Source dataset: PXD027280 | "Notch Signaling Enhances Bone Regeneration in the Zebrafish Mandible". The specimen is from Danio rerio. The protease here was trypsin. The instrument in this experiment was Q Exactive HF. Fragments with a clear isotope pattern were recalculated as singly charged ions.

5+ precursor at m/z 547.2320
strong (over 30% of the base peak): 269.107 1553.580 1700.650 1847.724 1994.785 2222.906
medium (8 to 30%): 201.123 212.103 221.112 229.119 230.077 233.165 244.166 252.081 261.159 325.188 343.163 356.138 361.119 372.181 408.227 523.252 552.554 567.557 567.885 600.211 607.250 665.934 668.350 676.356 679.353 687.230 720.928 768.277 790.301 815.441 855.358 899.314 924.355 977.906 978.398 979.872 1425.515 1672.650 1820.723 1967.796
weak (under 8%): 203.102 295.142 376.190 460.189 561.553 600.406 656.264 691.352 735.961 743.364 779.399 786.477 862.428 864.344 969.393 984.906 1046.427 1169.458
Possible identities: {"MHSEDSPDHHDHQFFFLDNMVF": "99%"}
Theoretical neutral mass: 2731.1220 Da | Intensity explained: 65% | Cleavages seen: 11 of 21 | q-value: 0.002 | Protein: Hemopexin (hpx, Q6PHG2) | Taxon: Danio rerio | Observed mass: 2731.124 Da
Fragment annotation: 269.107 [b2]; 1553.580 [b13]; 2222.906 [b18]; 1994.785 [b16]; 1847.724 [b15]; 1700.650 [b14]; 230.077 [internal DN]; 607.250 [y5-H2O]; 899.314 [b8]; 600.211 [b5]; 924.355 [b15^2]; 343.163 [internal LDN]; 1425.515 [b12]; 567.557 [b14^3]; 1672.650 [a14]; 261.159 [internal FL]; 408.227 [internal FFL]; 201.123 [internal LD-CO]; 768.277 [b13-H2O^2]; 361.119 [internal DNM]; 233.165 [internal FL-CO]; 229.119 [internal LD]; 687.230 [b6]; 523.252 [internal FFLD]; 356.138 [b3]; 295.142 [internal FF]; 460.189 [internal DNMV]